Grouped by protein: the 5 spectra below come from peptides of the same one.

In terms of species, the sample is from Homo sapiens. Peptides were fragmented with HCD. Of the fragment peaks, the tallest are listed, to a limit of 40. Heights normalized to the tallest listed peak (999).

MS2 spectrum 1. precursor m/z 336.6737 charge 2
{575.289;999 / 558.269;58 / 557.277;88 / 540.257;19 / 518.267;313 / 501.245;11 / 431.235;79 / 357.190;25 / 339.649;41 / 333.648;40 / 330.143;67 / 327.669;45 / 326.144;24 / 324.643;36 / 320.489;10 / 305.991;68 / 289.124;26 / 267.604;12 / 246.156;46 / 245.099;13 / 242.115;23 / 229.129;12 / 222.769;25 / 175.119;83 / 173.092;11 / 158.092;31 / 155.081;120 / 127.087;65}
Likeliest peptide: PGSGQAR
Confidence in the match: near certain
Labelled peaks:
127.087 a2
155.081 b2
158.092 y1-NH3
175.119 y1
229.129 y2-NH3
242.115 b3
246.156 y2
327.669 precursor-H2O++
357.190 y3-NH3
431.235 y4
501.245 y5-NH3
518.267 y5
557.277 y6-H2O
575.289 y6

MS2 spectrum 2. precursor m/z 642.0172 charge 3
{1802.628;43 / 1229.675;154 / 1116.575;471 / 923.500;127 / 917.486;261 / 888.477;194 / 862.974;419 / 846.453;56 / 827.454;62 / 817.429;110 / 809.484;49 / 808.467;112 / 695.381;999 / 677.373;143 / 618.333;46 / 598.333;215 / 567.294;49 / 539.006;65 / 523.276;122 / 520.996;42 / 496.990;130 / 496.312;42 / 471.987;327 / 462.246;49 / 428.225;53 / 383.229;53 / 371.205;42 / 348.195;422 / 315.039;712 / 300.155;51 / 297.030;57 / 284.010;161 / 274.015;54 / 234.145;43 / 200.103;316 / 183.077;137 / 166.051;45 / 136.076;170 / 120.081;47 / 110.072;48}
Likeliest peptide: AQAGYRAVAIDLPGLGHSK
Confidence in the match: near certain
Labelled peaks:
110.072 H immonium
136.076 Y immonium
183.077 b2-NH3
200.103 b2
234.145 y2
300.155 int. AID
348.195 y7++
371.205 y3
428.225 y4
462.246 y9++
598.333 y6
677.373 y7-H2O
695.381 y7
808.467 y8
817.429 b8
827.454 y16++
862.974 y17++
888.477 b9
923.500 y9
1116.575 b11
1229.675 b12

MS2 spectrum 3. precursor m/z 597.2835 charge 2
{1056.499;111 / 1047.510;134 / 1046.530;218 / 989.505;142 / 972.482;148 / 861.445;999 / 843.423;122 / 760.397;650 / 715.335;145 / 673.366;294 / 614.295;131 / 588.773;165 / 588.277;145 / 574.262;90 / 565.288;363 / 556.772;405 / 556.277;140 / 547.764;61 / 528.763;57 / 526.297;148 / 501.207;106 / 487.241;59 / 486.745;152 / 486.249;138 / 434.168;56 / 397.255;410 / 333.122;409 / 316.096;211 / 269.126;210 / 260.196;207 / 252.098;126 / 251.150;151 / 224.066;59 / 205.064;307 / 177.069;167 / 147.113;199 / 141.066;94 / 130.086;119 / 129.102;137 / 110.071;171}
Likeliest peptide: M(+15.99)GQTSFEHLK
Confidence in the match: near certain
Labelled peaks:
110.071 H immonium
129.102 y1-H2O
130.086 y1-NH3
141.066 b2-CH4SO
147.113 y1
177.069 a2
205.064 b2
251.150 int. HL
260.196 y2
269.126 b3-CH4SO
316.096 b3-NH3
333.122 b3
397.255 y3
434.168 b4
486.249 y8-H2O++
486.745 y8-NH3++
501.207 int. SFEH
526.297 y4
565.288 precursor-CH4SO++
588.277 precursor-H2O++
588.773 precursor-NH3++
673.366 y5
760.397 y6
861.445 y7
972.482 y8-NH3
989.505 y8
1046.530 y9

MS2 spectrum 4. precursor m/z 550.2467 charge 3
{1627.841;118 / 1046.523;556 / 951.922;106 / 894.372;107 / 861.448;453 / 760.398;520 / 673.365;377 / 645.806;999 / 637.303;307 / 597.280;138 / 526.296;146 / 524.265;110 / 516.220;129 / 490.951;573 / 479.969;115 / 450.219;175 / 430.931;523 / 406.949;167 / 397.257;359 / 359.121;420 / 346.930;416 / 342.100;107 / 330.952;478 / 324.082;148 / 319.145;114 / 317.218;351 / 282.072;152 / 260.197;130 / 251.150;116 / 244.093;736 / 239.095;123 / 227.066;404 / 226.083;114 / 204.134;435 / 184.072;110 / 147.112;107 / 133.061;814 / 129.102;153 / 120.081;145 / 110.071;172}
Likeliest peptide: DQDPM(+15.99)GQTSFEHLK
Confidence in the match: near certain
Labelled peaks:
110.071 H immonium
120.081 F immonium
129.102 y1-H2O
147.112 y1
226.083 b2-H2O
227.066 b2-NH3
244.093 b2
251.150 int. HL
260.197 y2
359.121 b3
397.257 y3
526.296 y4
597.280 y10++
637.303 y11-NH3++
645.806 y11++
673.365 y5
760.398 y6
861.448 y7
1046.523 y9

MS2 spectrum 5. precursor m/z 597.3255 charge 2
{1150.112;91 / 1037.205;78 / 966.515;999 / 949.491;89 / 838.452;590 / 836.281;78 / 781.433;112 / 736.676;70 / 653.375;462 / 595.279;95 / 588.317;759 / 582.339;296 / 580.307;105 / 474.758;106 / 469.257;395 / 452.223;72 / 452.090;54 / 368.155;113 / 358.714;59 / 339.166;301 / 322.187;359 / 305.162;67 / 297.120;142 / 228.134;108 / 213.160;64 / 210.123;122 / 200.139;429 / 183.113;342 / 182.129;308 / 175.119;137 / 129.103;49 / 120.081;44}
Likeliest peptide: QVQGQALFFR
Confidence in the match: near certain
Labelled peaks:
120.081 F immonium
175.119 y1
200.139 a2
210.123 b2-H2O
228.134 b2
305.162 y2-NH3
322.187 y2
339.166 b3-NH3
469.257 y3
582.339 y4
588.317 precursor-H2O++
595.279 b6-NH3
653.375 y5
781.433 y6
838.452 y7
949.491 y8-NH3
966.515 y8

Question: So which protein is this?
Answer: Putative protein-lysine deacylase ABHD14B (ABHD14B, Q96IU4).

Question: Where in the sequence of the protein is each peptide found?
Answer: QVQGQALFFR (13-22), PGSGQAR (26-32), AQAGYRAVAIDLPGLGHSK (58-76), DQDPMGQTSFEHLK (160-173), MGQTSFEHLK (164-173).

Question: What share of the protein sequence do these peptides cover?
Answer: The sequence coverage is 50 of 210 residues, equal to 24%.